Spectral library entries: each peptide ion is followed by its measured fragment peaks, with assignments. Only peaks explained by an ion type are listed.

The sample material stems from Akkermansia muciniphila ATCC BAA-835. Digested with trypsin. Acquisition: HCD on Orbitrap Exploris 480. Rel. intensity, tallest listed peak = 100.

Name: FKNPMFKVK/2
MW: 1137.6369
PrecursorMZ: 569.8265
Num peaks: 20
104.053 5 imm. M
120.081 11 imm. F
129.102 100 y1-H2O
130.087 5 y1-NH3
147.113 10 y1
246.182 4 y2
276.171 21 b2
373.190 10 b3-NH3
374.277 3 y3
390.214 15 b3
490.213 4 NPMF internal
496.294 5 y8 2+
504.265 7 PMFK internal
521.349 4 y4
603.333 7 PMFKV internal
618.304 6 b5
749.439 41 y6
846.462 4 y7-NH3
863.482 37 y7
992.545 3 b8
Assignment confidence: confident, 99%